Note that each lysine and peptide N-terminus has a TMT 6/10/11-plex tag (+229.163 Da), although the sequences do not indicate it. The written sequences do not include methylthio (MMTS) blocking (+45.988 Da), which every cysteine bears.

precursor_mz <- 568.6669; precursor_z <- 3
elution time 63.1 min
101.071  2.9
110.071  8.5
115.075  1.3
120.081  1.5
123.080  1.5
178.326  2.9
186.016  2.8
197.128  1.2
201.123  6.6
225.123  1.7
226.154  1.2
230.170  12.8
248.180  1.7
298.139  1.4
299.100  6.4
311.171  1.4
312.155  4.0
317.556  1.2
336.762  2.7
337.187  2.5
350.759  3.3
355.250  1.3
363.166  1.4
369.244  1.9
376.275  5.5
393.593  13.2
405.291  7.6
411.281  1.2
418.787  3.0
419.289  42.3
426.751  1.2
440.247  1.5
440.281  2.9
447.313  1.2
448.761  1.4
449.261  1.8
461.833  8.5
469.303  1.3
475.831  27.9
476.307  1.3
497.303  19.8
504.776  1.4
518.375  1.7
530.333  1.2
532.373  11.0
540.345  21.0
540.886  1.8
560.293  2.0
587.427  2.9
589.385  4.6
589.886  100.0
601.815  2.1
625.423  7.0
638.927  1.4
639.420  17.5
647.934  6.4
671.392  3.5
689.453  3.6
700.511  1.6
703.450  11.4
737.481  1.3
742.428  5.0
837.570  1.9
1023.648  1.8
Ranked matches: {"KLHIIDVQLS[Phospho]": "99%"}
Modifications: phosphorylation on S10 | Calculated mass: 1702.9789 Da | Bond coverage: 9 of 9 | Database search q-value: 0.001 | Organism: Mus musculus | Specificity: one end was not made by the enzyme | Stretches of unproven order: none
Peak labels:
101.071  2.9 imm Q
110.071  8.5 imm H
115.075  1.3 ?
120.081  1.5 ?
123.080  1.5 ?
178.326  2.9 ?
186.016  2.8 y1
197.128  1.2 ?
201.123  6.6 y2-H3PO4
225.123  1.7 ?
226.154  1.2 ?
230.170  12.8 intact tag
248.180  1.7 ?
298.139  1.4 ?
299.100  6.4 y2
311.171  1.4 ?
312.155  4.0 ?
317.556  1.2 ?
336.762  2.7 ?
337.187  2.5 ?
350.759  3.3 b2 2+
355.250  1.3 ?
363.166  1.4 ?
369.244  1.9 ?
376.275  5.5 ?
393.593  13.2 ?
405.291  7.6 ?
411.281  1.2 ?
418.787  3.0 ?
419.289  42.3 b3 2+
426.751  1.2 ?
440.247  1.5 ?
440.281  2.9 ?
447.313  1.2 ?
448.761  1.4 ?
449.261  1.8 ?
461.833  8.5 ?
469.303  1.3 ?
475.831  27.9 b4 2+
476.307  1.3 ?
497.303  19.8 ?
504.776  1.4 ?
518.375  1.7 ?
530.333  1.2 ?
532.373  11.0 b5 2+
540.345  21.0 ?
540.886  1.8 ?
560.293  2.0 ?
587.427  2.9 b1
589.385  4.6 ?
589.886  100.0 b6 2+
601.815  2.1 ?
625.423  7.0 ?
638.927  1.4 ?
639.420  17.5 b7 2+
647.934  6.4 ?
671.392  3.5 ?
689.453  3.6 ?
700.511  1.6 b2
703.450  11.4 b8 2+
737.481  1.3 ?
742.428  5.0 ?
837.570  1.9 b3
1023.648  1.8 ?

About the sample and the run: The sample was obtained from Mus musculus. Recorded for this sample: strain: C57BL/6J; material: quadriceps muscle; extract: TiO2 phosphopeptide enrichment (acetyl-lysine flow-through); sex: male; mixed groups: young, aged, aged + Corylin, pooled reference. Proteins were cut into peptides with trypsin. Data were collected on Orbitrap Fusion Lumos.